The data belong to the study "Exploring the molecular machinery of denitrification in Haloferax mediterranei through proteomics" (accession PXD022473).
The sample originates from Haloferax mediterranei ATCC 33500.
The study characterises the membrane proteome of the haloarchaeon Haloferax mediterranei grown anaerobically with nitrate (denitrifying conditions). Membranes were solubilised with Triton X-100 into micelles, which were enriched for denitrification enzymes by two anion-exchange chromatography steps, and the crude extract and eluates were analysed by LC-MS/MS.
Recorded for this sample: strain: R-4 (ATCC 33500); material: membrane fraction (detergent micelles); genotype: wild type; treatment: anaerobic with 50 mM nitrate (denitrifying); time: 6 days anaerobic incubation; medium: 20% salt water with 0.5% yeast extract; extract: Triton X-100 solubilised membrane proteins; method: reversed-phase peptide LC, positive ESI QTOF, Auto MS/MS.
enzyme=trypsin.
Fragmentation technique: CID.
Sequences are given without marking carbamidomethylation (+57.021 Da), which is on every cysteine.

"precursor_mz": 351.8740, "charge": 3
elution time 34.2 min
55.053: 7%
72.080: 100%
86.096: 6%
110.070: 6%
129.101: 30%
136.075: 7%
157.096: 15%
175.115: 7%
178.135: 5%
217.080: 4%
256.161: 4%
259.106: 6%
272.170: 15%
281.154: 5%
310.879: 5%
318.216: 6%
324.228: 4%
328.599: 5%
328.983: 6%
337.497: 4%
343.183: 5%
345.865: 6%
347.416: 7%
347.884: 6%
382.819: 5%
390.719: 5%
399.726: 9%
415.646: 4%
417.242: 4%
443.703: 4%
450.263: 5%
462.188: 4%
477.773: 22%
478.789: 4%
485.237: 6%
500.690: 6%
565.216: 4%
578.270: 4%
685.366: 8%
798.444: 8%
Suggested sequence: VGVLSLHNSK
Match confidence: 90%
Chemical formula: C46H80N14O14; Calculated monoisotopic mass: 1052.5978 Da; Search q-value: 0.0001; From protein: 30S ribosomal protein S6--L-glutamate ligase (HFX_2828, I3R8E0); Protein positions: 10-19; Species: Haloferax mediterranei; Precursor neutral mass: 1052.600 Da; Order not shown by the fragments: S5-K10
Marked peaks:
55.053: 7% = n/a
72.080: 100% = V immonium
86.096: 6% = L/I immonium
110.070: 6% = H immonium
129.101: 30% = a2
136.075: 7% = n/a
157.096: 15% = b2
175.115: 7% = n/a
178.135: 5% = n/a
217.080: 4% = n/a
256.161: 4% = b3
259.106: 6% = n/a
272.170: 15% = n/a
281.154: 5% = n/a
310.879: 5% = n/a
318.216: 6% = n/a
324.228: 4% = n/a
328.599: 5% = n/a
328.983: 6% = n/a
337.497: 4% = n/a
343.183: 5% = y6^2+
345.865: 6% = precursor-18^3+
347.416: 7% = n/a
347.884: 6% = n/a
382.819: 5% = n/a
390.719: 5% = y7-18^2+
399.726: 9% = y7^2+
415.646: 4% = n/a
417.242: 4% = n/a
443.703: 4% = n/a
450.263: 5% = n/a
462.188: 4% = n/a
477.773: 22% = y9^2+
478.789: 4% = n/a
485.237: 6% = n/a
500.690: 6% = n/a
565.216: 4% = n/a
578.270: 4% = n/a
685.366: 8% = y6
798.444: 8% = y7